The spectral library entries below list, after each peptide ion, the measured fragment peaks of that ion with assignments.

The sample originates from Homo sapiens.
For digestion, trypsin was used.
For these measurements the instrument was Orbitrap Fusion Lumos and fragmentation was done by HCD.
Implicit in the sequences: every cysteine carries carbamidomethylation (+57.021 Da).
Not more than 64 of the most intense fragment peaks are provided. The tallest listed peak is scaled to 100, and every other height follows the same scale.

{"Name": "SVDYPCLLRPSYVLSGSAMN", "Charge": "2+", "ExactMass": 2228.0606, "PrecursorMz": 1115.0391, "ions": [[159.092,37],[159.113,26,"a2"],[171.076,13],[178.224,11],[187.107,28,"b2"],[198.087,11],[201.123,11,"int(LS)"],[247.074,12,"y2-NH3"],[251.103,24,"int(SY)"],[258.091,18,"int(PC)"],[264.101,45,"y2"],[285.119,14],[298.155,14],[301.151,17],[302.135,100,"b3"],[315.181,22],[358.172,12],[371.175,14,"int(PCL)"],[386.150,14],[434.171,17],[437.203,19,"a4"],[447.130,12],[447.225,11,"int(PSYV)"],[465.198,12,"b4"],[499.234,12],[554.239,11],[640.358,11,"int(PCLLR)"],[667.325,20],[711.383,21],[758.334,11],[795.420,12],[803.424,14],[827.354,11],[918.452,15],[1086.578,16],[1096.520,11],[1104.551,67,"b9"],[1199.660,18],[1209.608,15],[1249.640,11],[1264.608,11,"y12-NH3"],[1265.598,11],[1281.626,27,"y12"],[1369.638,11],[1372.540,13],[1394.702,18,"y13"],[1412.737,14],[1451.696,19,"b12"],[1468.704,19],[1483.762,12],[1484.775,13],[1501.778,13],[1522.769,31,"a13"],[1550.767,41,"b13"],[1635.859,31,"a14"],[1663.854,35,"b14"],[1664.852,40,"b14 13C"],[1747.849,24,"y16-NH3"],[1750.879,15,"b15"],[1764.875,43,"y16"],[1808.911,13],[1937.984,12,"a18"],[1938.977,18,"a18 13C"],[1965.973,11,"b18"]]}
Estimated confidence: confident, 99%

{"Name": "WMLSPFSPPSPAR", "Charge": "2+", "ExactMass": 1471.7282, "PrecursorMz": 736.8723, "ions": [[129.102,4],[136.075,5],[149.070,9],[155.081,5],[159.091,19,"imm. W"],[170.059,3],[171.076,5],[175.118,4,"y1"],[178.226,4],[183.112,3,"int(LS-H2O)"],[183.149,4],[187.144,5],[200.139,18],[201.123,7,"int(LS)"],[212.103,3],[215.139,8],[217.133,4,"int(PF-CO)"],[218.099,11],[226.118,3],[228.134,7],[229.118,4],[229.154,28],[242.128,8],[245.129,4,"int(PF)"],[247.128,8],[249.159,8],[273.105,3],[277.154,13],[290.132,32,"a2"],[301.100,4],[318.127,33,"b2"],[330.165,11],[332.162,7,"int(MLS)"],[343.207,4,"y3"],[360.191,16],[378.202,19],[419.192,3,"int(SPFS)"],[431.211,10,"b3"],[445.279,4],[454.185,3],[473.276,6],[478.253,7,"y9^2"],[483.205,3],[518.242,4,"b4"],[521.768,4,"y10^2"],[527.293,4,"y5"],[606.312,6],[624.346,41,"y6"],[711.378,14,"y7"],[741.315,3],[833.424,3],[858.445,9,"y8"],[918.360,3],[938.473,3,"y9-NH3"],[955.498,100,"y9"],[969.463,3],[1017.426,6],[1042.531,50,"y10"],[1145.483,4],[1155.614,53,"y11"],[1216.556,3],[1244.555,7],[1245.568,9],[1286.655,10,"y12"]]}
Estimated confidence: confident, 99%

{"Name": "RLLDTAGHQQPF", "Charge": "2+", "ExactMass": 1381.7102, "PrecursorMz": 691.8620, "ions": [[120.081,3,"imm. F"],[129.066,4,"int(AG)"],[166.086,13,"y1"],[171.076,6],[203.066,5],[209.092,5],[229.118,4,"int(LD)"],[239.114,5],[240.098,5],[243.134,3],[257.124,9,"int(QQ)"],[263.139,88,"y2"],[266.125,3,"int(HQ)"],[297.156,3],[332.109,16],[373.187,20,"y3-H2O"],[374.170,4,"y3-NH3"],[383.277,5,"b3"],[391.197,3,"y3"],[394.183,3,"int(HQQ)"],[418.740,17],[431.178,5],[432.738,30,"b8^2"],[441.251,37],[482.770,17],[484.734,4],[487.762,5,"b9-H2O^2"],[495.231,3],[496.276,3],[496.767,93,"b9^2"],[498.303,42,"b4"],[501.245,3,"y4-H2O"],[502.230,4,"y4-NH3"],[505.281,47],[538.287,5],[546.799,22],[551.792,8,"b10-H2O^2"],[552.285,17,"b10-NH3^2"],[560.796,100,"b10^2"],[599.351,4,"b5"],[609.321,3,"b11^2"],[609.822,4,"b11^2 13C"],[623.289,6],[663.346,4],[670.388,9,"b6"],[674.836,7],[682.857,5,"precursor-H2O^2"],[683.350,22,"precursor-NH3^2"],[727.410,35,"b7"],[820.474,4],[836.473,15,"a8"],[864.468,56,"b8"],[868.398,3,"y8-NH3"],[881.495,4],[885.420,4,"y8"],[904.463,8],[964.531,14,"a9"],[968.459,9],[975.502,3,"b9-NH3"],[992.526,40,"b9"],[1009.553,4],[1092.589,30,"a10"],[1103.558,4,"b10-NH3"],[1120.585,60,"b10"]]}
Estimated confidence: confident, 99%